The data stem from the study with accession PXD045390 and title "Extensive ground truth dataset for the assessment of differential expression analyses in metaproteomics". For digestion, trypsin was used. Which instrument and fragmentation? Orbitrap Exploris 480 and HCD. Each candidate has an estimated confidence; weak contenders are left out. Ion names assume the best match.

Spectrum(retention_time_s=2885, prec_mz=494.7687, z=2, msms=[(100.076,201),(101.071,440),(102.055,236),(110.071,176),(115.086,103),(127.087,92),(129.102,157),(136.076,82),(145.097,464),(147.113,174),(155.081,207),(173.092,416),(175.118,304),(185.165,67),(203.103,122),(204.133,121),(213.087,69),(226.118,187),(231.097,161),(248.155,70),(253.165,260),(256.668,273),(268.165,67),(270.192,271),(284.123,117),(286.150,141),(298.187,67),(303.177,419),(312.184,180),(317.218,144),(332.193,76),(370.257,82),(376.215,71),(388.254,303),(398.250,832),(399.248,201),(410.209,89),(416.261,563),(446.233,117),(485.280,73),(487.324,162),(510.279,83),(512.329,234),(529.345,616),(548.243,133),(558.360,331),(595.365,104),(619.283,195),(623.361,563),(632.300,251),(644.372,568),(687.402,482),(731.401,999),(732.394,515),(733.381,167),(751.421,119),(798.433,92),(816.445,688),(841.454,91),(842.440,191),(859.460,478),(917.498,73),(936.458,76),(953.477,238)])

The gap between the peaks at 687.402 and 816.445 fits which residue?
The distance between the peaks is 129.043, which fits the residue mass of glutamate (E), 129.043.

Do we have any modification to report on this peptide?
No, nothing to report.

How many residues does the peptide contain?
10 residues long.

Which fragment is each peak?
147.113 [y(1) +K], 317.218 [y(3) +GL], 388.254 [y(4) +A], 487.324 [y(5) +V], 558.360 [y(6) +A], 687.402 [y(7) +E], 816.445 [y(8) +E], 917.498 [y(9) +T], 173.092 [b(2) +AT], 129.102 [y(1)-H2O], 798.433 [y(8)-H2O], 155.081 [b(2)-H2O], 284.123 [b(3)-H2O], 145.097 [a(2)], 102.055 [immonium E]

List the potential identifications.
ATEEAVAGLK [near certain, 99%]
Looks chimeric with: LRQPQQSDLIQR, 3+, precursor 494.61. Ions: 175.118 [y(1)], 270.192 [b(2)], 303.177 [y(2)], 398.250 [b(3)], 416.261 [y(3)], 529.345 [y(4)], 623.361 [b(5)], 644.372 [y(5)], 731.401 [y(6)], 751.421 [b(6)], 859.460 [y(7)], 953.477 [b(8)]